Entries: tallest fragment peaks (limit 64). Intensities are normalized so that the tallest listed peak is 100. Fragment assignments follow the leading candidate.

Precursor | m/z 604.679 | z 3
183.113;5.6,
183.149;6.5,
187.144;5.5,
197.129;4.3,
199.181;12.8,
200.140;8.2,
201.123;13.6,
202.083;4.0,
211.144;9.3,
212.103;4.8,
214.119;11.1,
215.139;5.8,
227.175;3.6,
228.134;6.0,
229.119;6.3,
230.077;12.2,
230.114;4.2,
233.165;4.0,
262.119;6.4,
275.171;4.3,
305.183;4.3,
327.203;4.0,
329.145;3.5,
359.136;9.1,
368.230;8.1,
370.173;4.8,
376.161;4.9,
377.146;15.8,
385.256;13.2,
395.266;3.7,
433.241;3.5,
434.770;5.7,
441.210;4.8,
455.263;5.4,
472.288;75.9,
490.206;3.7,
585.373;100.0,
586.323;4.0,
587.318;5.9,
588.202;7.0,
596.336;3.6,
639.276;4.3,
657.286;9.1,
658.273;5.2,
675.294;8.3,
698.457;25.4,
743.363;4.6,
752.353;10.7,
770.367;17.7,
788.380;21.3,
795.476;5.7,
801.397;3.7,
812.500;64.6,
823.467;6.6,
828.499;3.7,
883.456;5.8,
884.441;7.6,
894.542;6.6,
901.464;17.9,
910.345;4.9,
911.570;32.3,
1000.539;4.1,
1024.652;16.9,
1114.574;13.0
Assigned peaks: 385.256: y3 +PIR | 472.288: y4 +S | 585.373: y5 +L | 698.457: y6 +I | 812.500: y7 +N | 911.570: y8 +V | 1024.652: y9 +I | 201.123: b2 +LS | 675.294: b7 | 788.380: b8 +L | 901.464: b9 +I | 1000.539: b10 +V | 1114.574: b11 +N | 368.230: y3-NH3 | 455.263: y4-NH3 | 228.134: y4-NH3^2+ | 795.476: y7-NH3 | 894.542: y8-NH3 | 183.113: b2-H2O | 657.286: b7-H2O | 658.273: b7-NH3 | 770.367: b8-H2O | 883.456: b9-H2O | 884.441: b9-NH3 | 183.149: int(PI-CO) | 199.181: int(LI-CO) | 202.083: int(NS) | 211.144: int(PI) | 214.119: int(VN) | 227.175: int(LI) | 327.203: int(IVN)
Candidates, best first:
1. LSSGENSLIVNILSPIR	confident
Calculated mass: 1811.0153 Da
Matched intensity: 74%
Backbone bonds with an ion: 9 of 16
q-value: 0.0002
From protein: Acetyl-CoA carboxylase, mitochondrial (HFA1, P32874)
Protein's organism: Saccharomyces cerevisiae
Observed mass: 1811.015 Da

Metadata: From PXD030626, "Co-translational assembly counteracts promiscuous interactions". Derived from Saccharomyces cerevisiae. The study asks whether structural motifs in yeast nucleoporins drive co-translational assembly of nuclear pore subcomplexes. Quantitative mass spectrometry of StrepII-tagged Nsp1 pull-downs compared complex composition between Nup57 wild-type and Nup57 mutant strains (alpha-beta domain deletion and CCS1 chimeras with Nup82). Digested with trypsin. The mass spectrometer used for acquisition was Orbitrap Fusion Lumos. Where isotope peaks gave a fragment's charge, it was converted to its singly charged m/z.